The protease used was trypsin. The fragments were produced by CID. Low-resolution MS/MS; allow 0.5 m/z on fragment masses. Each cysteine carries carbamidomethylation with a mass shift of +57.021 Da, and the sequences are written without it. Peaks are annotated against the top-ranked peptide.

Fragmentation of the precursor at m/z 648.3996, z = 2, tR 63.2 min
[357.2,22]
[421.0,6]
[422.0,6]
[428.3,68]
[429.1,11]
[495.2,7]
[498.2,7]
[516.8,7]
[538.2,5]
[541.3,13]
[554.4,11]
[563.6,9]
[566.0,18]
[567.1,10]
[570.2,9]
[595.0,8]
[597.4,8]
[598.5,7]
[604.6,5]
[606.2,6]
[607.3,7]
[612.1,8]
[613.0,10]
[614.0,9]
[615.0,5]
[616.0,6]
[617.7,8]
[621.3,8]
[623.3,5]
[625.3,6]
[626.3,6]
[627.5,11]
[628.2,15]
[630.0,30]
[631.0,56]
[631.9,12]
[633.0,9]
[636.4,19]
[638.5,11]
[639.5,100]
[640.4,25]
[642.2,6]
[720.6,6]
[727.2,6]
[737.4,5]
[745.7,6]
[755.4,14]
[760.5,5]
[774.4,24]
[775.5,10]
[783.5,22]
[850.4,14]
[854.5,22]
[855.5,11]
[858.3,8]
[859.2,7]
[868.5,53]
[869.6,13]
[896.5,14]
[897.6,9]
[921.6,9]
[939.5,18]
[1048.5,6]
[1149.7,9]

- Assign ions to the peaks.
  y3: 357.2
y4: 428.3
y4 isotope: 429.1
b5-H2O: 495.2
y5: 541.3
y10 2+: 563.6
b6-NH3: 625.3
parent-H2O 2+: 639.5
b6: 642.2
b7-H2O: 737.4
b7: 755.4
y7: 783.5
b8-H2O: 850.4
b8: 868.5
b8 isotope: 869.6
y8: 896.5
y8 isotope: 897.6
b9: 939.5
b11: 1149.7

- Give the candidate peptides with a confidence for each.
  LGTQLEILAPIK
Chance of being right: 0.99

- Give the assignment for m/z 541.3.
  The signal at m/z 541.3 is annotated y5: the last 5 residues (LAPIK), charge 1+.

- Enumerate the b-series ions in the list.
  b6, b7, b8, b9 and b11.